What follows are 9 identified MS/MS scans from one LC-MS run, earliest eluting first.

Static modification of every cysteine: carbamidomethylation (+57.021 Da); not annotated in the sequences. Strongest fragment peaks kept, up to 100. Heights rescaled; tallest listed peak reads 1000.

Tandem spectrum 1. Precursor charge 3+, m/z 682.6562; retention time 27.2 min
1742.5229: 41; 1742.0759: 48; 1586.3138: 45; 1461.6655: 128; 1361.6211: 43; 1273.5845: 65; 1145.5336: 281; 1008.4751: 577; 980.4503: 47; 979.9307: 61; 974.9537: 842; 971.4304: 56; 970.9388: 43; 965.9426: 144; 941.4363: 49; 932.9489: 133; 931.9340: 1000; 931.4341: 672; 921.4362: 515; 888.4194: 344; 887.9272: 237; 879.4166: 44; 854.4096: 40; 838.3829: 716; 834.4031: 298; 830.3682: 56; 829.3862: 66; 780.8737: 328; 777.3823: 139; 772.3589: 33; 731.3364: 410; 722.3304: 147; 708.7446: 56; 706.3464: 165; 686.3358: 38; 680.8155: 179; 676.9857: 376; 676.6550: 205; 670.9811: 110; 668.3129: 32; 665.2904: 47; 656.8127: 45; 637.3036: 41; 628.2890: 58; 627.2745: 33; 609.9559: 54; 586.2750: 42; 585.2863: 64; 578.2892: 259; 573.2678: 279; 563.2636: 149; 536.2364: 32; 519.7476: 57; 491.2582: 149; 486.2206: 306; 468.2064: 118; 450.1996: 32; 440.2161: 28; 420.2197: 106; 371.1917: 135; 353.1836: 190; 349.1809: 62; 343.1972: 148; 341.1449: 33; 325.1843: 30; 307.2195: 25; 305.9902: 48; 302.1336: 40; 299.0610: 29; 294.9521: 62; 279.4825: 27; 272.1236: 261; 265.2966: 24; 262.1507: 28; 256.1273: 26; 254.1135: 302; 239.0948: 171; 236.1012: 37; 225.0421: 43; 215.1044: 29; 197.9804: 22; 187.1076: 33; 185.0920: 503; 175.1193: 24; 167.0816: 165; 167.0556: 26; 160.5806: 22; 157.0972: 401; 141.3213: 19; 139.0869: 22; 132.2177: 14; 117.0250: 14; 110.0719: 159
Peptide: PSSVDVTSQHSSGAQSAASSR
Probability correct: 0.99
Not ruled out: nothing close
Modifications: none
Monoisotopic mass: 2044.9410 Da
Precursor error: +2.8 ppm
Observed mass: 2044.947 Da
Interpreted peaks: {"110.0719": "imm. H", "157.0972": "a2", "167.0816": "b2-18", "175.1193": "y1", "185.0920": "b2", "187.1076": "int. SV", "215.1044": "int. VD", "254.1135": "b3-18", "262.1507": "y2", "272.1236": "b3", "302.1336": "int. SVD", "343.1972": "a4", "349.1809": "y3", "353.1836": "b4-18", "371.1917": "b4", "420.2197": "y4", "468.2064": "b5-18", "486.2206": "b5", "491.2582": "y5", "519.7476": "b10(2+)", "563.2636": "b11(2+)", "573.2678": "y12(2+)", "578.2892": "y6", "585.2863": "b6", "628.2890": "y13-18(2+)", "637.3036": "y13(2+)", "676.6550": "p-18(3+)", "676.9857": "p-17(3+)", "680.8155": "y14(2+)", "686.3358": "b7", "706.3464": "y7", "722.3304": "y15-18(2+)", "731.3364": "y15(2+)", "772.3589": "y16-17(2+)", "777.3823": "y8", "780.8737": "y16(2+)", "829.3862": "y17-18(2+)", "834.4031": "y9", "838.3829": "y17(2+)", "887.9272": "y18(2+)", "921.4362": "y10", "931.4341": "y19(2+)", "931.9340": "y19(2+)+i", "965.9426": "y20-18(2+)", "974.9537": "y20(2+)", "1008.4751": "y11", "1145.5336": "y12", "1273.5845": "y13", "1461.6655": "y15"}

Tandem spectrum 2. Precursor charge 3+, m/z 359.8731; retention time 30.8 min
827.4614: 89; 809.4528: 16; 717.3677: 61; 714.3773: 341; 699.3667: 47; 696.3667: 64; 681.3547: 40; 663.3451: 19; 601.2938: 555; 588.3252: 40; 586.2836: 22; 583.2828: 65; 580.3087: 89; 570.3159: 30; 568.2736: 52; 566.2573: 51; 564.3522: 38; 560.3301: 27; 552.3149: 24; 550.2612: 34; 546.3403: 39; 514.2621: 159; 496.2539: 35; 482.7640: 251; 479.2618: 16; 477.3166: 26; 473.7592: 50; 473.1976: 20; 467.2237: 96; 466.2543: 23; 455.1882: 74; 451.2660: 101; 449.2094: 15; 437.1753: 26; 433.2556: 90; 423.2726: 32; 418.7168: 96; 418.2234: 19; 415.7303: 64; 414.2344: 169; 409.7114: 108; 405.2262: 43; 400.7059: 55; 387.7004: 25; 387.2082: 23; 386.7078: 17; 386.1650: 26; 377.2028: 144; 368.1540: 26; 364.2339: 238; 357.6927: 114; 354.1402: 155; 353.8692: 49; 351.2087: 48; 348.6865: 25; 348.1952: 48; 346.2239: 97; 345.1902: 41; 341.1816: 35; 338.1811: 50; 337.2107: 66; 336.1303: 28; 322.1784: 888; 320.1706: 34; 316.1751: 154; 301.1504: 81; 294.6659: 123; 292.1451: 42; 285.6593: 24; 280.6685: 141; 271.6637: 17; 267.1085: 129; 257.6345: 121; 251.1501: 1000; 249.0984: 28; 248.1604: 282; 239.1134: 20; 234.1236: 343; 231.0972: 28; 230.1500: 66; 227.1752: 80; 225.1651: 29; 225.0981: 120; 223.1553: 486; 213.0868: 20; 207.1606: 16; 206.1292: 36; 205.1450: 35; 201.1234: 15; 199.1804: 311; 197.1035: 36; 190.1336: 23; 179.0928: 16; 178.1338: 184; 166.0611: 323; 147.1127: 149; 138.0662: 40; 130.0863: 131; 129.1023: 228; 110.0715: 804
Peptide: LHLLSHETK
Probability correct: 0.99
Not ruled out: nothing close
Modifications: none
Monoisotopic mass: 1076.5978 Da
Precursor error: -0.3 ppm
Observed mass: 1076.597 Da
Interpreted peaks: {"110.0715": "imm. H", "129.1023": "y1-18", "130.0863": "y1-17", "147.1127": "y1", "197.1035": "int. SH-28", "199.1804": "int. LL-28", "201.1234": "int. LS", "213.0868": "int. ET-18", "223.1553": "a2", "225.0981": "int. SH", "227.1752": "int. LL", "230.1500": "y2-18", "231.0972": "int. ET", "239.1134": "int. HE-28", "248.1604": "y2", "249.0984": "int. HE-18", "251.1501": "b2", "257.6345": "y4(2+)", "267.1085": "int. HE", "292.1451": "y5-18(2+)", "301.1504": "y5(2+)", "320.1706": "int. LSH-18", "322.1784": "y8(3+)", "336.1303": "int. SHE-18", "338.1811": "int. LSH", "346.2239": "b3-18", "348.6865": "y6-18(2+)", "351.2087": "b6(2+)", "353.8692": "p-18(3+)", "354.1402": "int. SHE", "357.6927": "y6(2+)", "364.2339": "b3", "368.1540": "int. HET", "377.2028": "y3", "405.2262": "y7-18(2+)", "414.2344": "y7(2+)", "415.7303": "b7(2+)", "451.2660": "int. HLLS", "455.1882": "int. SHET", "466.2543": "b8(2+)", "467.2237": "int. LSHE", "473.7592": "y8-18(2+)", "477.3166": "b4", "482.7640": "y8(2+)", "496.2539": "y4-18", "514.2621": "y4", "546.3403": "b5-18", "564.3522": "b5", "583.2828": "y5-18", "601.2938": "y5", "696.3667": "y6-18", "714.3773": "y6", "809.4528": "y7-18", "827.4614": "y7"}

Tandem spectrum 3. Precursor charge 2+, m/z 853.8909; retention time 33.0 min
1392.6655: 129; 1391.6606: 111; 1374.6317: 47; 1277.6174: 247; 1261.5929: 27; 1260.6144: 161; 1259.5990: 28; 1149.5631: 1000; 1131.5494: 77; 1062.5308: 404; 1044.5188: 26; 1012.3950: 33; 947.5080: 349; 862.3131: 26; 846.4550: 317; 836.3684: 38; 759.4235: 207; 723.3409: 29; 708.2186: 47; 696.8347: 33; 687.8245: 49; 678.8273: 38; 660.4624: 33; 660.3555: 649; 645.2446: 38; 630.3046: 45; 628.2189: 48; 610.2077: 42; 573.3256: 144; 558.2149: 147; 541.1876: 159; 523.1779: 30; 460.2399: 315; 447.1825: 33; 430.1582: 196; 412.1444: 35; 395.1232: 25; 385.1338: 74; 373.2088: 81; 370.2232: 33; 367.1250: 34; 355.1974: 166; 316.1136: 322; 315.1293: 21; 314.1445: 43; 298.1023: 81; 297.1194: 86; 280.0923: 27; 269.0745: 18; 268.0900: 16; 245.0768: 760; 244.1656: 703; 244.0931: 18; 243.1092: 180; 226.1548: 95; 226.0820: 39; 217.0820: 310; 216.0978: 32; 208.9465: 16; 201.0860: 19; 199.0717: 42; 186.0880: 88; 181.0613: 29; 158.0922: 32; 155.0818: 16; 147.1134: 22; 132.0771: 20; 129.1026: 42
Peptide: DEANQSDTSVSLSEPK
Probability correct: 0.99
Not ruled out: nothing close
Modifications: none
Monoisotopic mass: 1705.7643 Da
Precursor error: +1.8 ppm
Observed mass: 1705.767 Da
Interpreted peaks: {"129.1026": "y1-18", "147.1134": "y1", "158.0922": "int. AN-28", "186.0880": "int. AN", "201.0860": "int. EA", "216.0978": "int. QS", "217.0820": "a2", "226.1548": "y2-18", "243.1092": "int. NQ", "244.1656": "y2", "245.0768": "b2", "297.1194": "int. EAN-18", "298.1023": "b3-18", "314.1445": "int. ANQ", "315.1293": "int. EAN", "316.1136": "b3", "355.1974": "y3-18", "373.2088": "y3", "412.1444": "b4-18", "430.1582": "b4", "460.2399": "y4", "541.1876": "b5-17", "558.2149": "b5", "573.3256": "y5", "628.2189": "b6-17", "630.3046": "y12-18(2+)", "645.2446": "b6", "660.3555": "y6", "687.8245": "y13-17(2+)", "723.3409": "y14-17(2+)", "759.4235": "y7", "846.4550": "y8", "947.5080": "y9", "1044.5188": "y10-18", "1062.5308": "y10", "1131.5494": "y11-18", "1149.5631": "y11", "1277.6174": "y12", "1374.6317": "y13-17", "1391.6606": "y13", "1392.6655": "y13+i"}

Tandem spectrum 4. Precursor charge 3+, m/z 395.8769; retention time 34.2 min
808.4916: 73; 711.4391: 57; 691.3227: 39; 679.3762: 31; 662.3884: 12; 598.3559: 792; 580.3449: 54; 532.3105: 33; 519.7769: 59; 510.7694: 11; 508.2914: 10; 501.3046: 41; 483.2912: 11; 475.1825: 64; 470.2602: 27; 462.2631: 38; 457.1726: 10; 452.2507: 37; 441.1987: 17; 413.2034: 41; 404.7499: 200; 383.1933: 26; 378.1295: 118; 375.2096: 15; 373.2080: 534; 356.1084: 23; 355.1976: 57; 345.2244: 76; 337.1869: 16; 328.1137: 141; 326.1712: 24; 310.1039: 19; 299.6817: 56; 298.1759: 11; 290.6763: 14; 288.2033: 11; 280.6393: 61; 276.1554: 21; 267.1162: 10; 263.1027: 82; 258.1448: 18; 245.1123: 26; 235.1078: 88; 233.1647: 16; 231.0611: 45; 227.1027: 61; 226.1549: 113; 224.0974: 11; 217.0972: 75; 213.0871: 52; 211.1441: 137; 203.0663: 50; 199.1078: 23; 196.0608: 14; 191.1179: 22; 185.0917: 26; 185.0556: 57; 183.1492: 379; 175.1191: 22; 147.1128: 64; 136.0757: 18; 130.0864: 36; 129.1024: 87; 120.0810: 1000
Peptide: FDDPIPKPEK
Probability correct: 0.99
Not ruled out: nothing close
Modifications: none
Monoisotopic mass: 1184.6077 Da
Precursor error: +1.0 ppm
Observed mass: 1184.609 Da
Interpreted peaks: {"120.0810": "imm. F", "129.1024": "y1-18", "130.0864": "y1-17", "147.1128": "y1", "183.1492": "int. PI-28", "185.0917": "int. DP-28", "199.1078": "int. PE-28", "203.0663": "int. DD-28", "211.1441": "int. PI", "213.0871": "int. DP", "226.1549": "int. PK", "227.1027": "int. PE", "231.0611": "int. DD", "235.1078": "a2", "258.1448": "y2-18", "263.1027": "b2", "276.1554": "y2", "290.6763": "y5-18(2+)", "299.6817": "y5(2+)", "326.1712": "int. DPI", "328.1137": "int. DDP", "355.1976": "y3-18", "373.2080": "y3", "378.1295": "b3", "404.7499": "y7(2+)", "441.1987": "int. DDPI", "452.2507": "int. PKPE", "457.1726": "b4-18", "462.2631": "y8(2+)", "475.1825": "b4", "483.2912": "y4-18", "501.3046": "y4", "510.7694": "y9-18(2+)", "519.7769": "y9(2+)", "580.3449": "y5-18", "598.3559": "y5", "662.3884": "int. PIPKPE", "711.4391": "y6", "808.4916": "y7"}

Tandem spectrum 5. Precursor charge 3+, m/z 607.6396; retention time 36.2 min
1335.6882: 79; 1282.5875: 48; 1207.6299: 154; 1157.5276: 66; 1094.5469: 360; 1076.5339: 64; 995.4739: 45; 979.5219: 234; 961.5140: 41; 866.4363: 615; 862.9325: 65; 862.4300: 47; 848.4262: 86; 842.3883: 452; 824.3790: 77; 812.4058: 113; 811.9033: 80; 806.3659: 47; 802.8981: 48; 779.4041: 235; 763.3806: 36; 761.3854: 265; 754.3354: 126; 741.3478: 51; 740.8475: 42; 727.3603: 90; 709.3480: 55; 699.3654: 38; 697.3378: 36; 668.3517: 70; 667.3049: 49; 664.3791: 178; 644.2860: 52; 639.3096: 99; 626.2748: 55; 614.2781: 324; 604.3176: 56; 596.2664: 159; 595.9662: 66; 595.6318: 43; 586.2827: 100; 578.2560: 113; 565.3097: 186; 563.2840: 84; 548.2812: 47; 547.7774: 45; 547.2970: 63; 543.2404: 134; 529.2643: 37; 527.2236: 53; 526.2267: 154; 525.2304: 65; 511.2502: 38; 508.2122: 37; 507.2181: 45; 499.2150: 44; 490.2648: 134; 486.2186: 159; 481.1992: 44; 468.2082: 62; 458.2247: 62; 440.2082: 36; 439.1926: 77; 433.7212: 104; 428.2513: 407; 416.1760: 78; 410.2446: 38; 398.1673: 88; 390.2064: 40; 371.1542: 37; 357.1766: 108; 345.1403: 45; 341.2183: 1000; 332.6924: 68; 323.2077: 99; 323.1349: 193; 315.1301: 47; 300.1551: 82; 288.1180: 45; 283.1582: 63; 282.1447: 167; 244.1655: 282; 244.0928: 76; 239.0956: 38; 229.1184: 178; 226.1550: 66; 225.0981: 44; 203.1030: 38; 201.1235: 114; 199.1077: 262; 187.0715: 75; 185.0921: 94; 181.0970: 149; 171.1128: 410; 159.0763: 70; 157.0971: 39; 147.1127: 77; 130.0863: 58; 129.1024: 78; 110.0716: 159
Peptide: PTTGEGALDLSDVHSPPK
Probability correct: 0.99
Not ruled out: nothing close
Modifications: none
Monoisotopic mass: 1819.8952 Da
Precursor error: +1.0 ppm
Observed mass: 1819.897 Da
Interpreted peaks: {"110.0716": "imm. H", "129.1024": "y1-18", "130.0863": "y1-17", "147.1127": "y1", "157.0971": "int. SP-28", "159.0763": "int. TG", "171.1128": "y3(2+)", "181.0970": "b2-18", "185.0921": "int. SP", "187.0715": "int. GE", "199.1077": "b2", "201.1235": "int. LS", "203.1030": "int. TT", "225.0981": "int. HS", "226.1550": "y2-18", "229.1184": "int. LD", "244.0928": "int. GEG", "244.1655": "y2", "282.1447": "b3-18", "283.1582": "y5(2+)", "288.1180": "int. TGE", "300.1551": "b3", "315.1301": "int. GEGA", "323.2077": "y3-18", "332.6924": "y6(2+)", "341.2183": "y3", "345.1403": "int. TGEG", "357.1766": "b4", "390.2064": "y7(2+)", "428.2513": "y4", "433.7212": "y8(2+)", "439.1926": "int. SDVH", "458.2247": "a5", "468.2082": "b5-18", "486.2186": "b5", "490.2648": "y9(2+)", "525.2304": "b6-18", "543.2404": "b6", "547.2970": "y5-18", "547.7774": "y10(2+)", "548.2812": "y5-17", "565.3097": "y5", "586.2827": "a7", "596.2664": "b7-18", "604.3176": "y11(2+)", "614.2781": "b7", "664.3791": "y6", "668.3517": "y13(2+)", "697.3378": "b14(2+)", "699.3654": "a8", "709.3480": "b8-18", "727.3603": "b8", "740.8475": "b15(2+)", "741.3478": "b15(2+)+i", "761.3854": "y15(2+)", "779.4041": "y7", "802.8981": "y16-18(2+)", "811.9033": "y16(2+)", "812.4058": "y16(2+)+i", "824.3790": "b9-18", "842.3883": "b9", "848.4262": "y8-18", "862.4300": "y17(2+)", "862.9325": "y17(2+)+i", "866.4363": "y8", "961.5140": "y9-18", "979.5219": "y9", "1076.5339": "y10-18", "1094.5469": "y10", "1157.5276": "b12", "1207.6299": "y11", "1335.6882": "y13"}

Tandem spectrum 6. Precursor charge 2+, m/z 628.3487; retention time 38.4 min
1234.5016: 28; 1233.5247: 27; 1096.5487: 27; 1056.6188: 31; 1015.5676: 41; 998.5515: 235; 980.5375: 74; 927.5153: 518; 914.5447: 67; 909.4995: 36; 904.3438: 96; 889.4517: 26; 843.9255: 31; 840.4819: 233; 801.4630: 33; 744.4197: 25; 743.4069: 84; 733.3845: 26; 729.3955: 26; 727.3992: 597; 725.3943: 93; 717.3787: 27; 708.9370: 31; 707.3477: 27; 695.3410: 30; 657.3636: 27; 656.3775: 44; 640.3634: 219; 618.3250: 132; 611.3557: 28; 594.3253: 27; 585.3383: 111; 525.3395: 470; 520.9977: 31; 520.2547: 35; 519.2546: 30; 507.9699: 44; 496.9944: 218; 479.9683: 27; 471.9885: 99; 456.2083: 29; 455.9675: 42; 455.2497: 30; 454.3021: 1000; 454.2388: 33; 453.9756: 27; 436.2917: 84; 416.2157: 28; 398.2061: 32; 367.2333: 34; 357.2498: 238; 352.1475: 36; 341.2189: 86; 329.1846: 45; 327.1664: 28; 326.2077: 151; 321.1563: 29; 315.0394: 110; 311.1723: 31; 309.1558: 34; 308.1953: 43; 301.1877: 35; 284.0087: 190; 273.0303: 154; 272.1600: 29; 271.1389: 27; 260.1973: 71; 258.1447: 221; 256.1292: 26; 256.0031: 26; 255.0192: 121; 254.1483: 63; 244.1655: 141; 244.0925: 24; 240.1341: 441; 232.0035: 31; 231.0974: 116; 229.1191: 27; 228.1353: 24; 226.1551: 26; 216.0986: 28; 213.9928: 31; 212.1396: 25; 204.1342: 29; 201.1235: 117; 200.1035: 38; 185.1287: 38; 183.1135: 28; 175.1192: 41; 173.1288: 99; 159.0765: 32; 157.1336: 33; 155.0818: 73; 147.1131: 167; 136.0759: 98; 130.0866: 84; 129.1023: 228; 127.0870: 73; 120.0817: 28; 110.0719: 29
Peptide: GSLASLSDAPPLK
Probability correct: 0.99
Not ruled out: nothing close
Modifications: none
Monoisotopic mass: 1254.6820 Da
Precursor error: +0.7 ppm
Observed mass: 1254.683 Da
Interpreted peaks: {"129.1023": "y1-18", "130.0866": "y1-17", "147.1131": "y1", "157.1336": "int. LA-28", "159.0765": "int. AS", "173.1288": "int. SL-28", "183.1135": "int. SL-18", "185.1287": "int. LA", "201.1235": "int. SL", "240.1341": "b3-18", "254.1483": "int. SLA-18", "258.1447": "b3", "260.1973": "y2", "272.1600": "int. SLA", "301.1877": "a4", "308.1953": "int. PPL", "311.1723": "b4-18", "329.1846": "b4", "357.2498": "y3", "398.2061": "b5-18", "416.2157": "b5", "436.2917": "y4-18", "454.3021": "y4", "525.3395": "y5", "640.3634": "y6", "727.3992": "y7", "840.4819": "y8", "909.4995": "y9-18", "927.5153": "y9", "980.5375": "y10-18", "998.5515": "y10"}

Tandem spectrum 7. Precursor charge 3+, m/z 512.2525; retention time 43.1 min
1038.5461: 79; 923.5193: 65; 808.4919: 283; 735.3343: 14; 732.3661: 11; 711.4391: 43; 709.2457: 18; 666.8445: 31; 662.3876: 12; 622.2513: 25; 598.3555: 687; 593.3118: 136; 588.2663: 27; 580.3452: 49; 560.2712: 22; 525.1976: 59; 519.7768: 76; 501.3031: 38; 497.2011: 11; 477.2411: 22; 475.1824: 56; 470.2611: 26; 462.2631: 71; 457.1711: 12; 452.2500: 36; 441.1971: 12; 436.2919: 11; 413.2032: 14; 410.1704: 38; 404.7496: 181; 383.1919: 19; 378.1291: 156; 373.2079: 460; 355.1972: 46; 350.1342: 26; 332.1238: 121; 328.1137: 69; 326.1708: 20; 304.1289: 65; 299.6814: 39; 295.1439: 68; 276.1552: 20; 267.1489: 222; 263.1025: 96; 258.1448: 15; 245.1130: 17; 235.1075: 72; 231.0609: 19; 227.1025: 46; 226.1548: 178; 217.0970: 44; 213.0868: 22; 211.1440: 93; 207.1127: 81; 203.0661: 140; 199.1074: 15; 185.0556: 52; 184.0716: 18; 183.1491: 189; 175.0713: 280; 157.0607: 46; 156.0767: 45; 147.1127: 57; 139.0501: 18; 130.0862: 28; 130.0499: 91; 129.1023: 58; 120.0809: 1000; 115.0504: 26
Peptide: DSFFDDPIPKPEK
Probability correct: 0.99
Not ruled out: nothing close
Modifications: none
Monoisotopic mass: 1533.7351 Da
Precursor error: +0.4 ppm
Observed mass: 1533.736 Da
Interpreted peaks: {"120.0809": "imm. F", "129.1023": "y1-18", "130.0862": "y1-17", "147.1127": "y1", "175.0713": "a2", "183.1491": "int. PI-28", "185.0556": "b2-18", "199.1074": "int. PE-28", "203.0661": "b2", "207.1127": "int. SF-28", "211.1440": "int. PI", "213.0868": "int. DP", "217.0970": "int. SF-18", "226.1548": "int. PK", "227.1025": "int. PE", "231.0609": "int. DD", "235.1075": "int. SF", "258.1448": "y2-18", "263.1025": "int. FD", "267.1489": "int. FF-28", "276.1552": "y2", "295.1439": "int. FF", "299.6814": "y5(2+)", "326.1708": "int. DPI", "328.1137": "int. DDP", "332.1238": "b3-18", "350.1342": "b3", "355.1972": "y3-18", "373.2079": "y3", "378.1291": "int. FDD", "404.7496": "y7(2+)", "410.1704": "int. FFD", "436.2919": "int. PIPK", "441.1971": "int. DDPI", "452.2500": "int. PKPE", "462.2631": "y8(2+)", "475.1824": "int. FDDP", "497.2011": "b4", "501.3031": "y4", "519.7768": "y9(2+)", "525.1976": "int. FFDD", "580.3452": "y5-18", "593.3118": "y10(2+)", "598.3555": "y5", "662.3876": "int. PIPKPE", "666.8445": "y11(2+)", "709.2457": "b6-18", "711.4391": "y6", "808.4919": "y7", "923.5193": "y8", "1038.5461": "y9"}

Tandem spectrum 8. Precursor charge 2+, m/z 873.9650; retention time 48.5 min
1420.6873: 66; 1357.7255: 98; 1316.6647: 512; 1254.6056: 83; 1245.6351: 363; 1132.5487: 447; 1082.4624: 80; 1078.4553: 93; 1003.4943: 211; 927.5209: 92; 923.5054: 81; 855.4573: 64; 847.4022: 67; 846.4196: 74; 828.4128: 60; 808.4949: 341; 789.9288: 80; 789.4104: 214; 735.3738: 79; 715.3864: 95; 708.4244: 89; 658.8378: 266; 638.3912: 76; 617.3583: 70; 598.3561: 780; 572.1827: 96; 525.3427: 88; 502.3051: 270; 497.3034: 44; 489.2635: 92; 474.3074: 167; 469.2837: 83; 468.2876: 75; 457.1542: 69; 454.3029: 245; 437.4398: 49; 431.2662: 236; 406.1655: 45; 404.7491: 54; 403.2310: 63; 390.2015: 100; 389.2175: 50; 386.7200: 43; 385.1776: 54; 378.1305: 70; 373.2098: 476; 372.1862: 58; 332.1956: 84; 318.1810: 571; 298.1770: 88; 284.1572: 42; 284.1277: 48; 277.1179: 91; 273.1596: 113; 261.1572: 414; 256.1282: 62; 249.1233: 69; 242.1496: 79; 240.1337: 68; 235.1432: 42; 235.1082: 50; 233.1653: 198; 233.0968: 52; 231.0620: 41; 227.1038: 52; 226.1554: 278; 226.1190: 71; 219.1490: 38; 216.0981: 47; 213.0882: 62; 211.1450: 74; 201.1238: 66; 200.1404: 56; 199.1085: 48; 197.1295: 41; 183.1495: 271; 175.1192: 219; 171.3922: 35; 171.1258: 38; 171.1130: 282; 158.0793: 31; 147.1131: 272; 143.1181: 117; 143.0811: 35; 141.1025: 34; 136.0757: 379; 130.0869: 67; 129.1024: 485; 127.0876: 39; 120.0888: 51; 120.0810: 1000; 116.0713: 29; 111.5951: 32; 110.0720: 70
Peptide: AVFLALEEQEKVENK
Probability correct: 0.99
Not ruled out: nothing close
Modifications: none
Monoisotopic mass: 1745.9200 Da
Precursor error: -2.6 ppm
Observed mass: 1745.915 Da
Interpreted peaks: {"120.0810": "imm. F", "129.1024": "y1-18", "130.0869": "y1-17", "143.1181": "a2", "147.1131": "y1", "171.1130": "b2", "261.1572": "y2", "318.1810": "b3", "332.1956": "int. FLA", "372.1862": "y3-18", "390.2015": "y3", "431.2662": "b4", "474.3074": "a5", "489.2635": "y4", "502.3051": "b5", "617.3583": "y5", "658.8378": "y11(2+)", "715.3864": "y12(2+)", "735.3738": "b13-17(2+)", "855.4573": "b8-18", "1003.4943": "y8", "1132.5487": "y9", "1245.6351": "y10", "1316.6647": "y11", "1357.7255": "b12"}

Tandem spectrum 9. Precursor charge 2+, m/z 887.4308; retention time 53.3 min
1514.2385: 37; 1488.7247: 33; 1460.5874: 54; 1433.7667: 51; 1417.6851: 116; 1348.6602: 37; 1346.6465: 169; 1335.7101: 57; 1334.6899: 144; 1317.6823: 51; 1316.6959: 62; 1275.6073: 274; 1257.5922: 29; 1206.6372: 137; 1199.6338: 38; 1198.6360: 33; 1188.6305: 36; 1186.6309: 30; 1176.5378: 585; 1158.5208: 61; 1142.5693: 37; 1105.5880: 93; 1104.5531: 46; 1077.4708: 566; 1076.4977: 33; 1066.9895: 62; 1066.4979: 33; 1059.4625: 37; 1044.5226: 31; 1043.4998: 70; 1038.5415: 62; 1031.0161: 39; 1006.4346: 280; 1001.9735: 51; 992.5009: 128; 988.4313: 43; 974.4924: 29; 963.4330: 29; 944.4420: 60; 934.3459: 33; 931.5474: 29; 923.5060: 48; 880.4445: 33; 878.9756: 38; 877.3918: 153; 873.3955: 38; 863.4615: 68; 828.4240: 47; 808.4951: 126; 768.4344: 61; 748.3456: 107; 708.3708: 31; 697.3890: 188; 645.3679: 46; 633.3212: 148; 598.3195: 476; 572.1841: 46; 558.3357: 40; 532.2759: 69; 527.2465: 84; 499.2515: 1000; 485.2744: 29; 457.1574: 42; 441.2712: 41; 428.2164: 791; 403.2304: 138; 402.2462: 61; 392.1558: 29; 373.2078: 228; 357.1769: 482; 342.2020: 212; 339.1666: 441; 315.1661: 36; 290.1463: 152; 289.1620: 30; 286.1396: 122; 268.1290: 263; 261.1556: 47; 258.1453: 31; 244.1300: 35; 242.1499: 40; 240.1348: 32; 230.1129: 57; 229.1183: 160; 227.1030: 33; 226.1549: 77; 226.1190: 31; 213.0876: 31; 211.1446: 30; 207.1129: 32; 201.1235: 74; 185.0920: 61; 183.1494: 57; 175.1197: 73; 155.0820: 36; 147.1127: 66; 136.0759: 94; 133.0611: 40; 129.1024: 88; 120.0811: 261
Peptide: (ac)-AATAAAVVAEEDTELRD
Probability correct: 0.99
Not ruled out: nothing close
Modifications: acetylation on the N-terminus
Monoisotopic mass: 1772.8428 Da
Precursor error: +2.4 ppm
Observed mass: 1772.847 Da
Interpreted peaks: {"185.0920": "b2", "226.1190": "int. ATA-18", "242.1499": "int. AAV", "244.1300": "int. ATA", "258.1453": "a3", "268.1290": "b3-18", "286.1396": "b3", "290.1463": "y2", "315.1661": "int. ATAA", "339.1666": "b4-18", "357.1769": "b4", "403.2304": "y3", "428.2164": "b5", "499.2515": "b6", "532.2759": "y4", "598.3195": "b7", "633.3212": "y5", "697.3890": "b8", "748.3456": "y6", "877.3918": "y7", "988.4313": "y8-18", "1006.4346": "y8", "1059.4625": "y9-18", "1077.4708": "y9", "1158.5208": "y10-18", "1176.5378": "y10", "1257.5922": "y11-18", "1275.6073": "y11", "1346.6465": "y12", "1417.6851": "y13", "1488.7247": "y14"}

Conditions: Taxon: Homo sapiens. Fragmentation type: HCD.